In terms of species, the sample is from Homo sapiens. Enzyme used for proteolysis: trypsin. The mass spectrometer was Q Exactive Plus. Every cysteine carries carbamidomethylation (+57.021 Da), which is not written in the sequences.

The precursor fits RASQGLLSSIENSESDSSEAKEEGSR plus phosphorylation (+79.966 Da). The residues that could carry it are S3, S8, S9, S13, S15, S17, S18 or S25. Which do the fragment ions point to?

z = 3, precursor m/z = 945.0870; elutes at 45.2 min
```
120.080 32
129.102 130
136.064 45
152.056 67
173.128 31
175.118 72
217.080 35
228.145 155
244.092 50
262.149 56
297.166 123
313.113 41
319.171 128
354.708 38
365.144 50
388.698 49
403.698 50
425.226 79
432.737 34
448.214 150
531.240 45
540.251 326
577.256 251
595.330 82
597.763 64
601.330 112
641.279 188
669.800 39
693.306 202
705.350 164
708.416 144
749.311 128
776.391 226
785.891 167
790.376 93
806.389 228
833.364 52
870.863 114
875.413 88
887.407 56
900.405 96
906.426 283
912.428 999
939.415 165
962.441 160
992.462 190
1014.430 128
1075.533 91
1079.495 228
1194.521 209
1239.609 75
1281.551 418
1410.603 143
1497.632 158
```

Placement on S3 fits b6 at 693.306, b7 at 806.389 and y19^2 at 1014.430; placement on S8 does not. S3 accounts for b6 at 693.306, b7 at 806.389 and y19^2 at 1014.430, which S9 cannot do. Checked against b6 at 693.306, b7 at 806.389 and y14 at 1497.632: S3 fits, no fit for S13. The peptide is RAS(+79.97)QGLLSSIENSESDSSEAKEEGSR, with the modification on S3.

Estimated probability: 99%
Assigned peaks: 175.118 (y1) | 262.149 (y2) | 319.171 (y3) | 448.214 (y4) | 577.256 (y5) | 705.350 (y6) | 776.391 (y7) | 388.698 (y7^2) | 992.462 (y9) | 1079.495 (y10) | 540.251 (y10^2) | 1194.521 (y11) | 597.763 (y11^2) | 1281.551 (y12) | 641.279 (y12^2) | 1410.603 (y13) | 1497.632 (y14) | 749.311 (y14^2) | 870.863 (y16^2) | 1014.430 (y19^2) | 228.145 (b2) | 693.306 (b6) | 806.389 (b7) | 403.698 (b7^2) | 531.240 (y10-H2O^2) | 297.166 (b3-H3PO4) | 425.226 (b4-H3PO4) | 595.330 (b6-H3PO4) | 708.416 (b7-H3PO4) | 354.708 (b7-H3PO4^2) | 875.413 (b8-H2O) | 962.441 (b9-H2O) | 1075.533 (b10-H2O) | 912.428 (p-H3PO4^3) | 939.415 (p-NH3^3) | 217.080 (SE internal) | 244.092 (EN internal)